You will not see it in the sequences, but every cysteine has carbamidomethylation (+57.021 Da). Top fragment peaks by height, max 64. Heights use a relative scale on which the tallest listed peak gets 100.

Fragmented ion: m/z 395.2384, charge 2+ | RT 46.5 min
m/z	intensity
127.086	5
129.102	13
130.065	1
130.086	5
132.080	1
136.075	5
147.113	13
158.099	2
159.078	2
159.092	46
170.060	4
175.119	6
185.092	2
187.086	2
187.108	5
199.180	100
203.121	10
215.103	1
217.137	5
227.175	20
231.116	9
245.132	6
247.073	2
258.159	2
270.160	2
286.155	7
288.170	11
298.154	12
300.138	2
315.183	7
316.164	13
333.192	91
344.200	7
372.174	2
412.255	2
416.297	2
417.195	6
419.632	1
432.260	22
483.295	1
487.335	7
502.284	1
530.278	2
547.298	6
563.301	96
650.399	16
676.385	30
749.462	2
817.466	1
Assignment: LIMVWK, almost certain
Chemical formula: C39H64N8O7S | Calculated monoisotopic mass: 788.4619 Da | Explained intensity: 83% | Protein: Protein HIRA (HIRA, P54198) | Organism: Homo sapiens | Measured neutral mass: 788.462 Da | Order not fixed by the main ion series: none
Peaks accounted for:
127.086	5	none
129.102	13	y1-H2O+
130.065	1	none
130.086	5	y1-NH3+
132.080	1	none
136.075	5	none
147.113	13	y1+
158.099	2	none
159.078	2	none
159.092	46	immonium W
170.060	4	none
175.119	6	none
185.092	2	none
187.086	2	none
187.108	5	none
199.180	100	a2+
203.121	10	internal-MV-CO
215.103	1	none
217.137	5	internal-IM-CO
227.175	20	b2+
231.116	9	internal-MV
245.132	6	internal-IM
247.073	2	none
258.159	2	internal-VW-CO
270.160	2	none
286.155	7	internal-VW
288.170	11	none
298.154	12	none
300.138	2	none
315.183	7	y2-H2O+
316.164	13	y2-NH3+
333.192	91	y2+
344.200	7	internal-IMV
372.174	2	none
412.255	2	none
416.297	2	none
417.195	6	internal-MVW
419.632	1	none
432.260	22	y3+
483.295	1	none
487.335	7	none
502.284	1	none
530.278	2	internal-IMVW
547.298	6	none
563.301	96	y4+
650.399	16	none
676.385	30	y5+
749.462	2	none
817.466	1	none

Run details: Sample from Homo sapiens. Digestion of the proteins employed trypsin. The technique used to fragment the peptides was HCD.